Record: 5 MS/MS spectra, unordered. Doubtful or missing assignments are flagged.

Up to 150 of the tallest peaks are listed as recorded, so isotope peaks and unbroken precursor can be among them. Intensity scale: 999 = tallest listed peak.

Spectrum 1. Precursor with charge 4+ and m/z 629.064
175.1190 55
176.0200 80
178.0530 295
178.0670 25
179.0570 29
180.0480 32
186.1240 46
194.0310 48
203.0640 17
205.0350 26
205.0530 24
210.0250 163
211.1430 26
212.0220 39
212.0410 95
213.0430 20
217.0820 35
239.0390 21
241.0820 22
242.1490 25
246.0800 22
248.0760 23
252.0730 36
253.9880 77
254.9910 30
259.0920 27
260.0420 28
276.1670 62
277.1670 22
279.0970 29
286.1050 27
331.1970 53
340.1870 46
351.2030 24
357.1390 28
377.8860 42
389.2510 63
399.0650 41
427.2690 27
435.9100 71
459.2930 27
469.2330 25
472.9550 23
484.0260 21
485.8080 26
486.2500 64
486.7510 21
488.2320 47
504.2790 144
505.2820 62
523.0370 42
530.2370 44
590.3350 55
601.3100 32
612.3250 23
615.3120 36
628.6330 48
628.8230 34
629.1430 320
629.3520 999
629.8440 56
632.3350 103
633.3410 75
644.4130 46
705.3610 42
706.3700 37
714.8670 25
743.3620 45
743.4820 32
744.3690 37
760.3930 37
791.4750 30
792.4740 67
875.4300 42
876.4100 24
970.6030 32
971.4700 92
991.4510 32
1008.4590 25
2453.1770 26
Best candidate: LSESAPLEEEGNDGN(deam)GAVVGKKPSK
Assignment confidence: likely
Also possible: LSESAPLEEEGN(deam)DGNGAVVGKKPSK (unlikely)
Peak annotations (top candidate): [(331.1970, "y3"), (459.2930, "y4"), (485.8080, "y10 2+"), (488.2320, "b5"), (644.4130, "y6"), (714.8670, "y15 2+"), (743.4820, "y7"), (970.6030, "y10")]

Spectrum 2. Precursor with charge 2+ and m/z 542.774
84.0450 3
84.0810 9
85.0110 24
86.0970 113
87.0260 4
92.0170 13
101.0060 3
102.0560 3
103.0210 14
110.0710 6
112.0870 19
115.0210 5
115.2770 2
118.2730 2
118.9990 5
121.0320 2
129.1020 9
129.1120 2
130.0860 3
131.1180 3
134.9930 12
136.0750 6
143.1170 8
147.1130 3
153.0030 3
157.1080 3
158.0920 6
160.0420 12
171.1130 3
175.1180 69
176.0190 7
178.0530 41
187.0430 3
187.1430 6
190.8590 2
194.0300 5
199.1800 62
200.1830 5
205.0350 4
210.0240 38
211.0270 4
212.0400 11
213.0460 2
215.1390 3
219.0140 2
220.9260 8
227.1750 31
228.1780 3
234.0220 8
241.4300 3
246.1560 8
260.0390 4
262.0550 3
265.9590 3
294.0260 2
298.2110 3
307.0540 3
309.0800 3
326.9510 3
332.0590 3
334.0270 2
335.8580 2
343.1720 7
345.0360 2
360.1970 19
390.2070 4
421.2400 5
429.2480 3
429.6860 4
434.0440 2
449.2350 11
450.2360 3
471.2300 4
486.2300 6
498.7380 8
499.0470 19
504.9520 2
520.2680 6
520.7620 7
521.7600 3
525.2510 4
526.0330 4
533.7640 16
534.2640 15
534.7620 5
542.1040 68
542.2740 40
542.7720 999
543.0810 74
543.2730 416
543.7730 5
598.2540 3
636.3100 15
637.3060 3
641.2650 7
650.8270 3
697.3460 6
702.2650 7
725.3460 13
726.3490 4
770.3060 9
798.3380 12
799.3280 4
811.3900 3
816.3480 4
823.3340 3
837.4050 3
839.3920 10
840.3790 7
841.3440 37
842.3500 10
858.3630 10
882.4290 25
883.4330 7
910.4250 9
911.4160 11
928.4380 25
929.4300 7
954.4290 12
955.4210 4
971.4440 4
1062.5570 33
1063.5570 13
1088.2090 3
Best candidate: LLAEFENAR with a sodium ion in place of a proton (+21.982 Da); the site is not settled
Assignment confidence: probable
Also possible: none
Peak annotations: [(84.0450, "E-H2O immonium"), (86.0970, "L/I immonium"), (102.0560, "E immonium"), (112.0870, "R-NH3 immonium"), (129.1120, "R immonium"), (157.1080, "y1-H2O"), (158.0920, "y1-NH3"), (175.1180, "y1"), (199.1800, "a2"), (200.1830, "a2 M+1"), (227.1750, "b2"), (228.1780, "b2 M+1"), (246.1560, "y2"), (298.2110, "b3"), (343.1720, "y3-NH3"), (360.1970, "y3"), (421.2400, "a4"), (429.6860, "y7 2+"), (449.2350, "b4"), (450.2360, "b4 M+1"), (471.2300, "y4-H2O"), (486.2300, "y8 2+"), (533.7640, "p-H2O 2+"), (534.2640, "p-H2O 2+ M+1"), (534.7620, "p-H2O 2+ M+2"), (542.7720, "p 2+"), (543.2730, "p 2+ M+1"), (543.7730, "p 2+ M+2"), (636.3100, "y5"), (697.3460, "a6"), (725.3460, "b6"), (726.3490, "b6 M+1"), (770.3060, "y6-NH3"), (811.3900, "a7"), (839.3920, "b7"), (841.3440, "y7-NH3"), (842.3500, "y7-NH3 M+1"), (858.3630, "y7"), (882.4290, "a8"), (883.4330, "a8 M+1"), (910.4250, "b8"), (954.4290, "y8-NH3"), (971.4440, "y8")]

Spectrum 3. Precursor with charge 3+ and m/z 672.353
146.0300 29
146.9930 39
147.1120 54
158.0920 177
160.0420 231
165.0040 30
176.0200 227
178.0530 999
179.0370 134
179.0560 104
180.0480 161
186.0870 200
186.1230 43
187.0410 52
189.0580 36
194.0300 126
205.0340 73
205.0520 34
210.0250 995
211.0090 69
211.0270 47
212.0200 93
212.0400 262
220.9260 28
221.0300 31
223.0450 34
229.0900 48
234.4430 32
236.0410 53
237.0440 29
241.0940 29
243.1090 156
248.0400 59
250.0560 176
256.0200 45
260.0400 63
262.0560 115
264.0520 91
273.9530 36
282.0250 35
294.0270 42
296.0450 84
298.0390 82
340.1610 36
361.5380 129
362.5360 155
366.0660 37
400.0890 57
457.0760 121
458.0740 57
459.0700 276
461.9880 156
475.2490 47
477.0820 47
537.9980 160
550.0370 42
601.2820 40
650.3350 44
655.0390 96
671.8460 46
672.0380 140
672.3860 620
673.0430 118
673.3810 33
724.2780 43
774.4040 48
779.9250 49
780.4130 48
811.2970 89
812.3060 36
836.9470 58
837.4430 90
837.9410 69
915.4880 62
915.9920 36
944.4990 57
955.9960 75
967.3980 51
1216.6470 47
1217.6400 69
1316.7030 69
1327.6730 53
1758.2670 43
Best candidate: NAGVNGSVVSEKVLAN(deam)DNVK
Assignment confidence: likely
Also possible: none
Peak annotations: [(147.1120, "y1"), (158.0920, "a2"), (186.0870, "b2"), (243.1090, "b3"), (475.2490, "y4"), (650.3350, "y12-NH3 2+"), (774.4040, "y7"), (780.4130, "y15 2+"), (837.4430, "y16 2+"), (837.9410, "y16 2+ M+1"), (915.4880, "y18 2+"), (915.9920, "y18 2+ M+1"), (1217.6400, "y11"), (1316.7030, "y12")]

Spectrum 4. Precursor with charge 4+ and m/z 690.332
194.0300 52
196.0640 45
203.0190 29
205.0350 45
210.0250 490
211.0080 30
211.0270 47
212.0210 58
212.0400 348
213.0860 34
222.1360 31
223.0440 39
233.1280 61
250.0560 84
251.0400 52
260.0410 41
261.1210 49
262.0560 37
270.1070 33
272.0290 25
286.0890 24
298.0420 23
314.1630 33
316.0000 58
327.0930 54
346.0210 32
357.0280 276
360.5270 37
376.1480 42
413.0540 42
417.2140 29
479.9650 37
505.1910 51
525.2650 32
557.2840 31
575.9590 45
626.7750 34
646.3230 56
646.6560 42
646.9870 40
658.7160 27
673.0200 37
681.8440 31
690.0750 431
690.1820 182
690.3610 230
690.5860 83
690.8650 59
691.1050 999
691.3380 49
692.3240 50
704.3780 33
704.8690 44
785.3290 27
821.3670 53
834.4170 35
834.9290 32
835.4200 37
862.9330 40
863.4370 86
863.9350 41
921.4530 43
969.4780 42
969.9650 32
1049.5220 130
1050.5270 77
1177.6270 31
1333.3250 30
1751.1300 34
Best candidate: TSKPYDEPDGPYVMKPVEEREYK selected as M+1
Assignment confidence: probable
Also possible: none
Peak annotations: [(525.2650, "y8 2+"), (646.3230, "y16 3+"), (646.6560, "y16 3+ M+1"), (646.9870, "y16 3+ M+2"), (692.3240, "b6"), (704.3780, "y11 2+"), (821.3670, "b7"), (834.4170, "y13 2+"), (862.9330, "y14 2+"), (863.4370, "y14 2+ M+1"), (863.9350, "y14 2+ M+2"), (1049.5220, "y8"), (1050.5270, "y8 M+1"), (1177.6270, "y9")]

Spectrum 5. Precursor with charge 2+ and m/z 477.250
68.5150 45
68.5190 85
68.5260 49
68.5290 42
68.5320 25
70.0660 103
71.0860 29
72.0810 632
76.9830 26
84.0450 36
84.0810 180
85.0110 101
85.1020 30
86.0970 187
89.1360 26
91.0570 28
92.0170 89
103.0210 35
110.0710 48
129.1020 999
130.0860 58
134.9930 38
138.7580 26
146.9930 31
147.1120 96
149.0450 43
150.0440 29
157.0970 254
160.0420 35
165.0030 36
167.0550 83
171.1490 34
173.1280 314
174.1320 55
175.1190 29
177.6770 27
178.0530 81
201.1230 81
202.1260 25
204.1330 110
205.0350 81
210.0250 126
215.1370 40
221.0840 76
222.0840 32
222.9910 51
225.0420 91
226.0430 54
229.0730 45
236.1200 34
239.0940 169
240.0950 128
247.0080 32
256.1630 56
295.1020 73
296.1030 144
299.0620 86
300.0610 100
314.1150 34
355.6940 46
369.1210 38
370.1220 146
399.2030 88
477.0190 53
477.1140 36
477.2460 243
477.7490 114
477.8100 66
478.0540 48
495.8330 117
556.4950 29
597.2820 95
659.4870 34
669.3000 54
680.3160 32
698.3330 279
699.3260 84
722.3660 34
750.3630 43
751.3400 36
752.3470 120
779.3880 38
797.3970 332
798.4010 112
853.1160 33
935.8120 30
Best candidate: GVVTLEEGK and a sodium ion in place of a proton (+21.982 Da), position not fixed by the fragments
Assignment confidence: probable
Also possible: none
Peak annotations: [(72.0810, "V immonium"), (84.0450, "E-H2O immonium"), (84.0810, "K-NH3 immonium"), (86.0970, "L/I immonium"), (129.1020, "a2"), (130.0860, "y1-NH3"), (147.1120, "y1"), (157.0970, "b2"), (173.1280, "int. VT-CO"), (174.1320, "int. VT-CO M+1"), (201.1230, "int. VT"), (202.1260, "int. VT M+1"), (204.1330, "y2"), (215.1370, "int. TL"), (256.1630, "b3"), (399.2030, "y7 2+"), (477.2460, "p 2+"), (477.7490, "p 2+ M+1"), (597.2820, "y5"), (680.3160, "y6-H2O"), (698.3330, "y6"), (722.3660, "a7"), (750.3630, "b7"), (779.3880, "y7-H2O"), (797.3970, "y7"), (798.4010, "y7 M+1")]

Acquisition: Sampled organism(s): Arabidopsis thaliana. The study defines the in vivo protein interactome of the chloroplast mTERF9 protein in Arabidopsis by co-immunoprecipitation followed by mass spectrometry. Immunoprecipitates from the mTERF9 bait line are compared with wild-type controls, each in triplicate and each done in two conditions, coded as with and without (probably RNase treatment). Peptides were produced with trypsin as the protease. Acquisition was done on Q Exactive.